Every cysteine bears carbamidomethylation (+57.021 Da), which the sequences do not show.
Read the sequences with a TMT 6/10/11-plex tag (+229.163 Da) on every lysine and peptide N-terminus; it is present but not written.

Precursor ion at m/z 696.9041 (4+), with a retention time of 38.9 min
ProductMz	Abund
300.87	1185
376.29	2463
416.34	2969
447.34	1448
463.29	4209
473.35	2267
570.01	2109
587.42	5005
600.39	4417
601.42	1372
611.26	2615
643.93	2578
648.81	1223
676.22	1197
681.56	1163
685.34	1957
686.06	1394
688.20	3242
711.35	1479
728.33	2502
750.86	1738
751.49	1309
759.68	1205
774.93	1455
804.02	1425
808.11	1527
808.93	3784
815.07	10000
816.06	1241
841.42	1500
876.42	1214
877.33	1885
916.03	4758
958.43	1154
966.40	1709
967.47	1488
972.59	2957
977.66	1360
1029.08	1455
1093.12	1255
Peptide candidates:
1. EKDNIDITLQW(+15.99)LIQHSK (prob. 0.90)
Mods: oxidation on W11; Theoretical neutral mass: 2783.5790 Da; Precursor error: +3.0 ppm; Explained intensity: 65%; Cleavages seen: 12 of 16; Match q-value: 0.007; Precursor neutral mass: 2783.587 Da; Stretches of unproven order: E1-D3, I5-D6, T8-L9
Matched peaks: 300.87 = y3++, 376.29 = y1, 416.34 = b3++, 463.29 = y2, 473.35 = b4++, 587.42 = b6++, 600.39 = y3, 601.42 = y3 iso1, 643.93 = b7++, 685.34 = b8-H2O++, 711.35 = y4-NH3, 728.33 = y4, 750.86 = b9++, 774.93 = b15+++, 815.07 = b10++, 841.42 = y5, 916.03 = b11++, 972.59 = b12++, 977.66 = y14++, 1029.08 = b13++, 1093.12 = b14++

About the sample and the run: Species sampled: Homo sapiens. Proteomes of 54 non-small cell lung cancer cell lines, classed by measured migration speed, were profiled to find genes whose expression differs between fast- and slow-migrating cells. Cell lines were multiplexed with TMT10plex together with a pooled reference, and each plex was fractionated before LC-MS. Sample conditions: material: cultured cells (cell lysate); medium: RPMI with 10% FBS. Enzyme: trypsin. The mass spectrometer used was Orbitrap Fusion Lumos, with CID as the fragmentation method. Fragment tolerance: 0.5 m/z.